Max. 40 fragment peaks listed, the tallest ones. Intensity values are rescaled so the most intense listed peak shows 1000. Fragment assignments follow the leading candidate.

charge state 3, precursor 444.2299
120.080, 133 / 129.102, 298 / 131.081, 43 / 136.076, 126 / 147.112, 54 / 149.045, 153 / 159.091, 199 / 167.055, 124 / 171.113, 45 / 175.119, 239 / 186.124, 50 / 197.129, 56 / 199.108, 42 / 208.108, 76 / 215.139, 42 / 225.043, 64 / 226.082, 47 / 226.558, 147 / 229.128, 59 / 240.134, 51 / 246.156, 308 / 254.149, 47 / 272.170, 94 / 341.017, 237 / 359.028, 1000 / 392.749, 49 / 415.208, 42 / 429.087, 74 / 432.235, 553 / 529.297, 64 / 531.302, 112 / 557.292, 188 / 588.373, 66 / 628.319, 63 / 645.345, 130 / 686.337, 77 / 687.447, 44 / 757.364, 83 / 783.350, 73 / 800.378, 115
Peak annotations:
175.12: y1
246.16: y2
432.24: y3
531.30: y4
645.35: y5
557.29: b5
686.34: b6
800.38: b7
229.13: y2-NH3
415.21: y3-NH3
208.11: y3-NH3(2+)
628.32: y5-NH3
757.36: y6-NH3
240.13: b2-H2O
783.35: b7-NH3
529.30: a5
171.11: int GI
159.09: imm. W
Likeliest peptide: KEEGIENVWAR
Confidence: very high, 99%
Elemental formula: C58H91N17O19 | Monoisotopic mass: 1329.6677 Da | Precursor error: +0.1 ppm | Explained intensity: 45% | Bonds covered: 6 of 10 | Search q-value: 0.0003 | Protein: Alanine--glyoxylate aminotransferase family protein (CBS1_01050, A0ABX5QQ07) | Location: 254-264 | Taxon: Fervidobacterium changbaicum | Peptide ends: one end was not made by the enzyme | Order taken from the database: K1-I5

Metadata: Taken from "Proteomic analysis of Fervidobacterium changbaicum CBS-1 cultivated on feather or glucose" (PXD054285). The sample derives from Fervidobacterium changbaicum. Sample details: strain: CBS-1; genome: CP026721. Enzyme: trypsin. Spectrometer: Orbitrap Exploris 480.